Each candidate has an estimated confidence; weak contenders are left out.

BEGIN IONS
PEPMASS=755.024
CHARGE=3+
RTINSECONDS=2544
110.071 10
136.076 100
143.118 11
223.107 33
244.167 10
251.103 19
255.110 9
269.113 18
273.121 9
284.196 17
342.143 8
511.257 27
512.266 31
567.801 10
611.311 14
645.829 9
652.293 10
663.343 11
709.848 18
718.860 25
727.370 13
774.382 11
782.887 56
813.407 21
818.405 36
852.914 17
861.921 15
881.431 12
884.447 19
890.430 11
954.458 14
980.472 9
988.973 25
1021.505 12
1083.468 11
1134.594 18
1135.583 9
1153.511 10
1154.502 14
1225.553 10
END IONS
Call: RLLEGEDAHLSSQQASGQSYS
P(correct): 99%
Alternatives: none
Formula: C93H147N29O37 | Calculated mass: 2262.0513 Da | Bonds covered: 12 of 20 | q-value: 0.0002 | Measured neutral mass: 2262.050 Da | Specificity: one end was not made by the enzyme | Order taken from the database: R1-D7, S12-Q13, Y20-S21
Peak annotations: immonium Y at 136.08, b14^2 at 782.89, b15^2 at 818.41, b9^2 at 511.26, b13^2 at 718.86, b19-H2O^2 at 988.97, b7 at 813.41, b8 at 884.45, y2-H2O at 251.10, b13-H2O^2 at 709.85, y2 at 269.11, b10 at 1134.59, b16-H2O^2 at 852.91, b16^2 at 861.92, b18^2 at 954.46, b11^2 at 611.31, b17-H2O^2 at 881.43, b9 at 1021.51, b14-NH3^2 at 774.38, b17^2 at 890.43, immonium H at 110.07, b10^2 at 567.80, b12-H2O^2 at 645.83, SGQ-H2O internal at 255.11, SGQ internal at 273.12

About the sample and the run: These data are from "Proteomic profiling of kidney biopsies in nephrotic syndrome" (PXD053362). The sample was prepared from Homo sapiens. Kidney biopsies from children and adults with idiopathic nephrotic syndrome, classified as minimal change disease or focal segmental glomerulosclerosis across three age groups, were laser-microdissected into glomeruli and tubulointerstitium and analysed by label-free proteomics. The aim was to find proteomic patterns related to histological pattern and age. Experimental condition: material: laser-microdissected kidney biopsy tissue (FFPE); clinical group: idiopathic nephrotic syndrome. For digestion, trypsin was used. Fragment spectra were generated by HCD and measured on Orbitrap Exploris 480.